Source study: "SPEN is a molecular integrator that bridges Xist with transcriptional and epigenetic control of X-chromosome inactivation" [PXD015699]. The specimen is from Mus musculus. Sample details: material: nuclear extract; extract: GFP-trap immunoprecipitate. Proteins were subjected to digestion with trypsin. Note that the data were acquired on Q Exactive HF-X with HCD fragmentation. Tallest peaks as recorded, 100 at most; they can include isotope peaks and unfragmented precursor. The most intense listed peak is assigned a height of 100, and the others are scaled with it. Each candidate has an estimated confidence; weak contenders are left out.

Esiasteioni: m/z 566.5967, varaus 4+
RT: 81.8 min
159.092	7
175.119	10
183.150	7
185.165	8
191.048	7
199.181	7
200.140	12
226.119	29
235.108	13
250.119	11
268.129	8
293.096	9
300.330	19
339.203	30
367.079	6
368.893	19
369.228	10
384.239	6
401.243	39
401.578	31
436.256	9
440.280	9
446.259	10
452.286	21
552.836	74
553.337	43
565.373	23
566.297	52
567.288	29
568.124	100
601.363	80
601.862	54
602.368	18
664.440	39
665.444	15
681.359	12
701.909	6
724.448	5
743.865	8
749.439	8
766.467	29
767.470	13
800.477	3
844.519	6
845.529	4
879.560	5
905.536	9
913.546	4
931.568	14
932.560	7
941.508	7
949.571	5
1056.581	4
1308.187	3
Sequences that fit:
1. VPLQLIPTSLPPQIPAGLRPR [90%]
Elemental formula: C105H179N29O26
Theoretical neutral mass: 2262.3576 Da
Share of listed intensity explained: 62%
Protein's organism: Mus musculus
Precursor neutral mass: 2262.358 Da
Stretches of unproven order: V1-Q4, P7-S9, P12-Q13, P15-P20
Matched peaks: 175.119 y1 | 226.119 int(PQ) | 339.203 int(PLQ) | 368.893 y10^3 | 369.228 y10^3 isotope | 401.243 y11^3 | 401.578 y11^3 isotope | 436.256 int(LPPQ) | 440.280 y8^2 | 452.286 int(PLQL) | 552.836 y10^2 | 553.337 y10^2 isotope | 565.373 int(PLQLI) | 601.363 y11^2 | 601.862 y11^2 isotope | 602.368 y11^2 2nd isotope | 664.440 b6 | 665.444 b6 isotope | 749.439 y7-NH3 | 766.467 y7 | 767.470 y7 isotope | 800.477 y15^2 | 879.560 y8 | 913.546 y17^2 | 931.568 b9-H2O | 949.571 b9